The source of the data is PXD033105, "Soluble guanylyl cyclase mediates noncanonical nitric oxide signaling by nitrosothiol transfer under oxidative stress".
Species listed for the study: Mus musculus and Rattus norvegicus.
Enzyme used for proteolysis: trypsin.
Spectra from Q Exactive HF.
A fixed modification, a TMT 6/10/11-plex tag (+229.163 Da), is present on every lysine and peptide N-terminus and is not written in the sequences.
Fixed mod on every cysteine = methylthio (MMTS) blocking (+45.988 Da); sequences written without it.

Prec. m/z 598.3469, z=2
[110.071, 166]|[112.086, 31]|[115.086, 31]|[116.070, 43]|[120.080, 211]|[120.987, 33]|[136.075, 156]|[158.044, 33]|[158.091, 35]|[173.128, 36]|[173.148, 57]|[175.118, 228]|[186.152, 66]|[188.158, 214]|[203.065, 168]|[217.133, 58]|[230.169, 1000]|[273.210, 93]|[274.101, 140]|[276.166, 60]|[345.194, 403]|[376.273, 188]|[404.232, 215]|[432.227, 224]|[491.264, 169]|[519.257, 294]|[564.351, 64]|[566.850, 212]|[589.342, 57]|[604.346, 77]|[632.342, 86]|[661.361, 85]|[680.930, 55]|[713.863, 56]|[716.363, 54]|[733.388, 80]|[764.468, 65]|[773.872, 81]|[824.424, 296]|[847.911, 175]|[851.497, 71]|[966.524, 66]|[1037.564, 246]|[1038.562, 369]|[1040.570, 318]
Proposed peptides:
* DSSLTSK: 75%
* DSSITSK: 25%
Leucine and isoleucine cannot be told apart here.
Precursor neutral mass: 1194.679 Da
Peaks accounted for for the leading candidate:
230.17: intact tag
345.19: b1
376.27: y1
404.23: a2
432.23: b2
491.26: a3
519.26: b3
564.35: y3
589.34: precursor-H2O²⁺
604.35: a4
632.34: b4
733.39: b5
764.47: y5
851.50: y6